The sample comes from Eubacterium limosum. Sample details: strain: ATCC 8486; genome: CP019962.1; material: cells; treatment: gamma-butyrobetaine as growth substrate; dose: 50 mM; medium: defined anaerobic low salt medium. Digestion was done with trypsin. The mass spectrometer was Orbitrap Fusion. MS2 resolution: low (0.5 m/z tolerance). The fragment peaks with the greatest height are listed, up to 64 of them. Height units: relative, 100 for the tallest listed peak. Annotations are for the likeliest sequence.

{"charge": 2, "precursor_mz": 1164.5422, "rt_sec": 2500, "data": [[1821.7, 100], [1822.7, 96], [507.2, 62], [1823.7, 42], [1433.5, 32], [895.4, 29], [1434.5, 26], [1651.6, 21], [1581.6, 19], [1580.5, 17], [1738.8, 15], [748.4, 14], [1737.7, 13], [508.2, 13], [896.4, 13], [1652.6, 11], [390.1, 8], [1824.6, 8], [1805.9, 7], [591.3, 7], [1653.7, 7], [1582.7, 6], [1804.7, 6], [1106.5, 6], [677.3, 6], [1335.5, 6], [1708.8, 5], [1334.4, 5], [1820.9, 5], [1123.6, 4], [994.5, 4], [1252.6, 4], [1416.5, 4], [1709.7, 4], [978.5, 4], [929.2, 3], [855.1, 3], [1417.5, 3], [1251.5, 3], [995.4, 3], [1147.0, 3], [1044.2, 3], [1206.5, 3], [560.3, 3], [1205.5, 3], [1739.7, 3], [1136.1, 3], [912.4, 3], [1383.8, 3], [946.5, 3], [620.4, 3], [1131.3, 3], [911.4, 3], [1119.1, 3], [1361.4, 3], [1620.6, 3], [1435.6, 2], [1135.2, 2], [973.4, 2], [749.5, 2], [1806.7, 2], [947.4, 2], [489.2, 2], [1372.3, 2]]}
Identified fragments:
489.2 → y4-H2O
507.2 → y4
508.2 → y4 M+1
591.3 → b5
620.4 → y5
677.3 → y6
748.4 → y7
749.5 → y7 M+1
895.4 → y8
896.4 → y8 M+1
929.2 → b8-NH3
994.5 → y9
995.4 → y9 M+1
1123.6 → y10
1205.5 → b10
1251.5 → y11
1334.4 → b11
1416.5 → b12-NH3
1417.5 → b12-NH3 M+1
1433.5 → b12
1434.5 → b12 M+1
1580.5 → b13
1581.6 → b13 M+1
1651.6 → b14
1652.6 → b14 M+1
1708.8 → b15
1709.7 → b15 M+1
1737.7 → y15
1738.8 → y15 M+1
1804.7 → b16-NH3
1805.9 → b16-NH3 M+1
1821.7 → b16
1822.7 → b16 M+1
Interpretation: IYNAEPEEMQEVFAGIPYEV - high, 99%
Modified residues: none; Error: +1.3 ppm; Backbone bonds with an ion: 9 of 19; Protein: Uncharacterized protein (B2M23_12825, A0A0U3FE28); Position in protein: 57-76; Precursor neutral mass: 2327.070 Da